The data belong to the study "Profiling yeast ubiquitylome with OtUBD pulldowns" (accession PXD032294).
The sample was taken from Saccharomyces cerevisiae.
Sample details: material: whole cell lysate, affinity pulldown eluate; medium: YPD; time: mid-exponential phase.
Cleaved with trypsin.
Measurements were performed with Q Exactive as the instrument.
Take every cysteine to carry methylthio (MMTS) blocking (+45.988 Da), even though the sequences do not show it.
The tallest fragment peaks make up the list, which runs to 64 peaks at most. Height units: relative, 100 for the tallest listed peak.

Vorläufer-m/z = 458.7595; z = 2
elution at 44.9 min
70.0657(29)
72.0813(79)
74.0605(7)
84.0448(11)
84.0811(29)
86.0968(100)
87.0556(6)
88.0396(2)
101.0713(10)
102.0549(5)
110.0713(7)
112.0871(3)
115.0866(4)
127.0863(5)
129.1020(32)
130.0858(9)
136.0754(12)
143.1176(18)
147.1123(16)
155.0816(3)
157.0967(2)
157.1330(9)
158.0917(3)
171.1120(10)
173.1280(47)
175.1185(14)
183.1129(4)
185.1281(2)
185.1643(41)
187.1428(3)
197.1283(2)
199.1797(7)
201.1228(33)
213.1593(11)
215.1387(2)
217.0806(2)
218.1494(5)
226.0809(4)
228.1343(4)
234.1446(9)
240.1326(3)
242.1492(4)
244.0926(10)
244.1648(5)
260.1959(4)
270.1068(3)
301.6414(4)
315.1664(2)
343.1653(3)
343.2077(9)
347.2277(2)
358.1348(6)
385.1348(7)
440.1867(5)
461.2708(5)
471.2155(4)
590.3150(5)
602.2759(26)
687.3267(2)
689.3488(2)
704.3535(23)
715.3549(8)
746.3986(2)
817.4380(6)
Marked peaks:
- y1 +K, 147.1123
- y2 +S, 234.1446
- y3 +L, 347.2277
- y4 +N, 461.2708
- y5 +E, 590.3150
- y6 +N, 704.3535
- y7 +L, 817.4380
- b2 +VL, 213.1593
- y1-H2O, 129.1020
- y1-NH3, 130.0858
- y6-NH3, 687.3267
- a2, 185.1643
- int LS-CO, 173.1280
- int LS-H2O, 183.1129
- int LS, 201.1228
- int NE-H2O, 226.0809
- int LN, 228.1343
- int NE, 244.0926
- int NLS, 315.1664
- int NEN, 358.1348
- int LNEN, 471.2155
- imm(V), 72.0813
- imm(E-H2O), 84.0448
- imm(K-NH3), 84.0811
- imm(L/I), 86.0968
- imm(N), 87.0556
- imm(E), 102.0549
Possible sequences:
  VLNENLSK	99%
Mods: none | Chemical formula: C39H69N11O14 | Theoretical neutral mass: 915.5025 Da | Error: +2.1 ppm | Share of listed intensity explained: 67% | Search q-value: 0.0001 | Source protein: Protein TOM71 (TOM71, P38825) | Position in protein: 247-254 | Species: Saccharomyces cerevisiae | Precursor neutral mass: 915.504 Da